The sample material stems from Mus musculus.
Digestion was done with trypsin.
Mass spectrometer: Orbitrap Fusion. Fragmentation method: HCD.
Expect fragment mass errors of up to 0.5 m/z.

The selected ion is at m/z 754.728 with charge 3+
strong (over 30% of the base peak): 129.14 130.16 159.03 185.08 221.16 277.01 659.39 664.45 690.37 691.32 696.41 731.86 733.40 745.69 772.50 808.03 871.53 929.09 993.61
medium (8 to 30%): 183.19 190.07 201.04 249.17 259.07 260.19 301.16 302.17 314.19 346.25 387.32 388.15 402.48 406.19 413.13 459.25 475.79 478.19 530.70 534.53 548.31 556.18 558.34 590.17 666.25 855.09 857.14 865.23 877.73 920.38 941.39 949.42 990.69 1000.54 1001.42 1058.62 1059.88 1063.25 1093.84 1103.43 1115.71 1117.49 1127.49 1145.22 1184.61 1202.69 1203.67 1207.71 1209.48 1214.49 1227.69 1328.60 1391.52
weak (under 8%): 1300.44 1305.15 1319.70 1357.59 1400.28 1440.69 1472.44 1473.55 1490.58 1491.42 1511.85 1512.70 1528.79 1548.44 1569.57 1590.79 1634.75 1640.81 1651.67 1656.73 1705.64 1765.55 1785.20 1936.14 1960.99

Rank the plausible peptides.
M(+15.99)EEEIRQQSDEVLTVIKAK (99%)

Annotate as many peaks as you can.
mz,ion
129.14,y1-H2O
201.04,y2-NH3
259.07,b2-H2O
277.01,b2
346.25,y3
388.15,b3-H2O
406.19,b3
459.25,y4
530.70,b8++
558.34,y5
659.39,y6
666.25,y12++
696.41,b11++
745.69,b12++
772.50,y7
808.03,y14++
871.53,y8
929.09,y16++
993.61,y17++
1000.54,y9
1058.62,b18++
1115.71,y10
1184.61,y11-H2O
1202.69,y11
1203.67,y11 M+1
1391.52,b11
1440.69,y13-H2O
1490.58,b12

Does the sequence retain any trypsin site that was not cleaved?
n = 2; after R6 and K17.

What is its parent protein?
Spondin-1 (Spon1, Q8VCC9), residues 268 to 286; number of other genes with the same peptide: 1.